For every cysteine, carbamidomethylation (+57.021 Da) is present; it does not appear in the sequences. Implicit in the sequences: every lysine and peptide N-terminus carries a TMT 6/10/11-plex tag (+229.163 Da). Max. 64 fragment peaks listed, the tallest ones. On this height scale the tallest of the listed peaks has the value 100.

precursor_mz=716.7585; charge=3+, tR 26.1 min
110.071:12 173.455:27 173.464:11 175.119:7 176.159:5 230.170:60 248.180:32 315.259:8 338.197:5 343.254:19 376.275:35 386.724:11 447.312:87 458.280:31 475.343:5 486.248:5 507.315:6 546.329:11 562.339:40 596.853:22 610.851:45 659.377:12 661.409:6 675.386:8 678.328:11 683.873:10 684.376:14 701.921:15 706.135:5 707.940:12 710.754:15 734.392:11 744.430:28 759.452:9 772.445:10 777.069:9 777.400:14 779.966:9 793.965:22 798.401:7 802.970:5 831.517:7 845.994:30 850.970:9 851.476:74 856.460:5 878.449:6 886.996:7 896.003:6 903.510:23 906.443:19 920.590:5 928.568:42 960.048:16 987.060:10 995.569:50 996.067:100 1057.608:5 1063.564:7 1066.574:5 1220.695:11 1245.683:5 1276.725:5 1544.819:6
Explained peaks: 230.170 is intact tag | 315.259 is a1+ | 343.254 is b1+ | 376.275 is y1+ | 447.312 is y2+ | 458.280 is b2+ | 546.329 is b5++ | 562.339 is y3+ | 610.851 is b6++ | 659.377 is b7++ | 661.409 is y4+ | 707.940 is y9++ | 710.754 is prec-H2O+++ | 734.392 is b4+ | 744.430 is b9++ | 793.965 is b10++ | 831.517 is y6+ | 845.994 is y11++ | 851.476 is b11++ | 886.996 is b12++ | 903.510 is y12++ | 928.568 is y7+ | 1057.608 is y8+ | 1220.695 is b6+
Peptide call: IDFEKEPLGVN[Deamidated]AK
Conf.: 99%
Modifications: deamidation on N11 | Chemical formula: C90[13C]12H165N18[15N]3O28 | Precursor error: +4.2 ppm | Explained intensity: 55% | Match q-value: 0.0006 | Protein: Cytoplasmic aconitate hydratase (ACO1, P21399) | Precursor neutral mass: 2147.254 Da | Residues the ladder does not order: F3-E4, L8-G9

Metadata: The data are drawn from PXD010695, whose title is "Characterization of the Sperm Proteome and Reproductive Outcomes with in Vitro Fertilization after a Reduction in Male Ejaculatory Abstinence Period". Derived from Homo sapiens. Experimental condition: material: sperm from semen; clinical group: normal. The peptides result from digestion with trypsin. Instrument used: Orbitrap Fusion. Fragmentation used: HCD.